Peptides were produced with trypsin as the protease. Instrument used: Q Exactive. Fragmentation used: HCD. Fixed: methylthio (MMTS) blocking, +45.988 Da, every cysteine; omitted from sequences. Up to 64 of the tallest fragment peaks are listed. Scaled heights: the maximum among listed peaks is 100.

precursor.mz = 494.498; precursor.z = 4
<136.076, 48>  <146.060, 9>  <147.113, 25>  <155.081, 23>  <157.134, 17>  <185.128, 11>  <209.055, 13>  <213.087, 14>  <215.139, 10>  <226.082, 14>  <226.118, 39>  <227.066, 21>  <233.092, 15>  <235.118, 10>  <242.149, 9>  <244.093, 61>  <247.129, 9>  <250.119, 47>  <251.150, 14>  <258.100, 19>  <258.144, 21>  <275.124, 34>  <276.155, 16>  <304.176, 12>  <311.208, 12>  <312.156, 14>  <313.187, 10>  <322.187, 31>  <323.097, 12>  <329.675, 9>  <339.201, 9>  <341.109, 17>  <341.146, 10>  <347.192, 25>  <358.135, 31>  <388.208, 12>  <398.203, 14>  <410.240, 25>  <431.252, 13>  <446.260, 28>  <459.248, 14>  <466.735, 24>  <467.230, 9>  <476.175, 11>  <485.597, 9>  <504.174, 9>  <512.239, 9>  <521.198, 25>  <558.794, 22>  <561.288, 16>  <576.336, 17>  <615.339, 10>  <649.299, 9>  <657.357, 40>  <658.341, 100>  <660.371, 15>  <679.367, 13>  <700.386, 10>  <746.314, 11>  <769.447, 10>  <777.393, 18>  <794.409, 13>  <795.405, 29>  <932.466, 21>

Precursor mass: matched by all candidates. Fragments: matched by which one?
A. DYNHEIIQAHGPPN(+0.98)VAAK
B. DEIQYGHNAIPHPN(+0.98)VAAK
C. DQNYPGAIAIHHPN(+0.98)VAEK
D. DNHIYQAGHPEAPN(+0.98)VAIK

Result: C, DQNYPGAIAIHHPN(+0.98)VAEK. Matches among the b and y ions: 1 for A, 1 for B, 19 for C and 1 for D.

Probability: 0.99
Assignments:
  658.341 y6
  244.093 b2
  136.076 imm Y
  226.118 internal-PGA
  275.124 internal-HH
  322.187 internal-AIH
  358.135 b3
  795.405 y7
  446.260 y4
  410.240 internal-PGAIA
  521.198 b4
  347.192 y3
  147.113 y1
  466.735 y8 2+
  155.081 internal-PG
  558.794 y10 2+
  932.466 y8
  258.144 y2-H2O
  227.066 b2-NH3
  777.393 y7-H2O
  341.109 b3-NH3
  157.134 internal-AI-CO
  561.288 y5
  276.155 y2
  312.156 internal-PN(+0.98)V
  251.150 internal-IH
  459.248 internal-AIHH
  226.082 b2-H2O
  213.087 internal-PN(+0.98)
  398.203 y7 2+
  679.367 y13 2+
  388.208 internal-IHH
  746.314 b7
  185.128 internal-AI
  313.187 internal-GAIA
  235.118 internal-HP
  615.339 y11 2+
  339.201 internal-PGAI
  504.174 b4-NH3
  242.149 internal-GAI
  485.597 y14 3+
  247.129 internal-HH-CO
  512.239 internal-PN(+0.98)VAE
  329.675 y6 2+